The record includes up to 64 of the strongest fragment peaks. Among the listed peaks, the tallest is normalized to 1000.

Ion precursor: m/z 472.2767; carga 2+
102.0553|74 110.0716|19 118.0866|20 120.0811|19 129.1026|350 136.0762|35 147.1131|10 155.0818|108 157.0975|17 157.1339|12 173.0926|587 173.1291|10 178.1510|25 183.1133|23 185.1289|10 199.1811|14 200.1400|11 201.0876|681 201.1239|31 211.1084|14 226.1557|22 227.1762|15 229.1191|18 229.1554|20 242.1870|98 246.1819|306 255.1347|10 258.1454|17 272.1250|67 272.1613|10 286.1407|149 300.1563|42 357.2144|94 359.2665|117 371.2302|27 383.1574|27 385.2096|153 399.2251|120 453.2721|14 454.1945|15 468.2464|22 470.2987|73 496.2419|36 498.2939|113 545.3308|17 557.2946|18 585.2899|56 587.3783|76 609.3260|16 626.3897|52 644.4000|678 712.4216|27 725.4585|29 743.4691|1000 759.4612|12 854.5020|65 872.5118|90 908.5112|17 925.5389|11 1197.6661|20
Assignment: AEVGDIIKV
Confidence: firm
Mods: none | Theoretical neutral mass: 942.5386 Da | Mass error: +0.3 ppm | Bond coverage: 7 of 8 | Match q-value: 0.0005 | Protein: Coagulation factor V (F5, P12259) | Protein positions: 92-100 | Observed mass: 942.539 Da
Peaks accounted for: y1 (118.0866); y2 (246.1819); y3 (359.2665); y5 (587.3783); y6 (644.4000); y7 (743.4691); y8 (872.5118); b2 (201.0876); b3 (300.1563); b6 (585.2899); y2-17 (229.1554); y6-18 (626.3897); y7-18 (725.4585); y8-18 (854.5020); b5-18 (454.1945); a2 (173.0926); a3 (272.1613); a6 (557.2946); int VG-28 (129.1026); int VG (157.0975); int II-28 (199.1811); int EV-28 (201.1239); int EV-18 (211.1084); int II (227.1762); int EV (229.1191); int IK (242.1870); int VGD (272.1250); int EVG (286.1407); int VGDI (385.2096); int GDII (399.2251); int DIIK (470.2987); imm E (102.0553)

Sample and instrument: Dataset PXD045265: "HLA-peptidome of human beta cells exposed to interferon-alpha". In terms of species, the sample is from Homo sapiens. Conditions of this sample: strain: ECN90 beta-cell line; material: pancreatic beta cells; treatment: interferon-alpha; fraction: even HPLC fractions pool. Undigested sample; no protease applied. These spectra were measured on Q Exactive HF.